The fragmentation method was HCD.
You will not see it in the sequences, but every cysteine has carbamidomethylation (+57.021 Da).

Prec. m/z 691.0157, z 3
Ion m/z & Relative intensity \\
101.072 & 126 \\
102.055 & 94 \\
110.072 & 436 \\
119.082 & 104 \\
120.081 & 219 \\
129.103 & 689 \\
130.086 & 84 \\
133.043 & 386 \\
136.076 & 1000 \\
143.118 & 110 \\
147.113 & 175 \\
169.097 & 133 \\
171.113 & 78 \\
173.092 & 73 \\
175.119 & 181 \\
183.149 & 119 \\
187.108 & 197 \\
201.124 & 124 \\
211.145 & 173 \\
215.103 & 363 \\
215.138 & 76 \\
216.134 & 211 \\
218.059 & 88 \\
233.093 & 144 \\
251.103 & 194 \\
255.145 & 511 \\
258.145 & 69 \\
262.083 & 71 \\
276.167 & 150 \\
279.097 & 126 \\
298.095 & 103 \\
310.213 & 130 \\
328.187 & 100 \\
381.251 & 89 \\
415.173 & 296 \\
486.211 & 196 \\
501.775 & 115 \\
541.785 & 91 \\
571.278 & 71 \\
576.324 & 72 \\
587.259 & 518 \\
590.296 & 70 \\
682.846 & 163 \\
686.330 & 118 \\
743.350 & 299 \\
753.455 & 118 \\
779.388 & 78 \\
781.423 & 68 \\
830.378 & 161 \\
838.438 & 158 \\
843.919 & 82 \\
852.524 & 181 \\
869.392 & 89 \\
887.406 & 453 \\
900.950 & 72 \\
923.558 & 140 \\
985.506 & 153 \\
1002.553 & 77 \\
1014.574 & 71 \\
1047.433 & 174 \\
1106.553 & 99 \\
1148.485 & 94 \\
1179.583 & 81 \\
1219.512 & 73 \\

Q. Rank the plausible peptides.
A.
#1 VDLSKPLVATCGSGVTACHV	0.99

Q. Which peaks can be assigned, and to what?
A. 110.072 (H immonium), 133.043 (C(cam) immonium), 187.108 (a2+), 215.103 (b2+), 255.145 (y2+), 258.145 (internal GVT), 310.213 (internal PLV), 328.187 (b3+), 381.251 (internal PLVA), 415.173 (y3+), 486.211 (y4+), 587.259 (y5+), 686.330 (y6+), 743.350 (y7+), 753.455 (b7+), 830.378 (y8+), 852.524 (b8+), 869.392 (y9-H2O+), 887.406 (y9+), 923.558 (b9+), 1047.433 (y10+), 1148.485 (y11+), 1219.512 (y12+)

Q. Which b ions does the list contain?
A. b2, b3, b7, b8 and b9.

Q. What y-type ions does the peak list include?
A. y2, y3, y4, y5, y6, y7, y8, y9, y10, y11 and y12.

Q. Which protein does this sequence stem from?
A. 3-mercaptopyruvate sulfurtransferase (MPST, P25325), residues 238 to 257.

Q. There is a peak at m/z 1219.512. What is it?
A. At m/z 1219.512 the ion is y12+, which denotes the last 12 residues (ATCGSGVTACHV), charge 1+.